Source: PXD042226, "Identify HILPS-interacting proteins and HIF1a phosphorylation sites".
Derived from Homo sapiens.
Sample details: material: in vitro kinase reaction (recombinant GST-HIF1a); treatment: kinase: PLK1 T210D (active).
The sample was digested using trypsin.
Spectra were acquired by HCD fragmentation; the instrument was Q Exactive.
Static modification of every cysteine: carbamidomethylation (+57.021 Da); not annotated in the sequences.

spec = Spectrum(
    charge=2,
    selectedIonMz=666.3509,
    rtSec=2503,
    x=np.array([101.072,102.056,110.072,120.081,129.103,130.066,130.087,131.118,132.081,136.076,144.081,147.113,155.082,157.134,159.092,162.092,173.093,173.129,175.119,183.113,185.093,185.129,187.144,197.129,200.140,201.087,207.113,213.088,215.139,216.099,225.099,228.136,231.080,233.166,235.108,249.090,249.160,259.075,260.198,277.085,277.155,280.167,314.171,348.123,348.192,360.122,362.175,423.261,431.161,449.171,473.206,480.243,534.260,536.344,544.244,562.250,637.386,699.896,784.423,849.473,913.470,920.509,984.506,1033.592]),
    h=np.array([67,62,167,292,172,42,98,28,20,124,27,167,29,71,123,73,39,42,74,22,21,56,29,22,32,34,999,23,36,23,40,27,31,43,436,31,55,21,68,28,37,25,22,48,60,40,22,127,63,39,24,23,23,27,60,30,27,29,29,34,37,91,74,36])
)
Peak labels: 147.113 = y1 | 260.198 = y2 | 423.261 = y3 | 536.344 = y4 | 637.386 = y5 | 784.423 = y6 | 913.470 = y7 | 984.506 = y8 | 235.108 = b2 | 348.192 = b3 | 129.103 = y1-H2O | 130.087 = y1-NH3 | 849.473 = y7-CH4SO | 920.509 = y8-CH4SO | 1033.592 = y9-CH4SO | 207.113 = a2 | 157.134 = internal-IA-CO | 173.093 = internal-AE-CO | 185.129 = internal-IA | 187.144 = internal-TI-CO | 197.129 = internal-TI-H2O | 201.087 = internal-AE | 215.139 = internal-TI | 231.080 = internal-M[+15.9949]T-H2O | 249.090 = internal-M[+15.9949]T | 249.160 = internal-IY-CO | 259.075 = internal-EM[+15.9949]-H2O | 277.085 = internal-EM[+15.9949] | 277.155 = internal-IY | 314.171 = internal-IAE | 348.123 = internal-AEM[+15.9949] | 362.175 = internal-M[+15.9949]TI | 449.171 = internal-AEM[+15.9949]T | 102.056 = imm(E) | 120.081 = imm(F) | 136.076 = imm(Y)
Assignment: SFIAEM[+15.9949]TIYIK (99%)
Mods: oxidation on M6
Monoisotopic mass: 1330.6843 Da
Bond coverage: 9 of 10
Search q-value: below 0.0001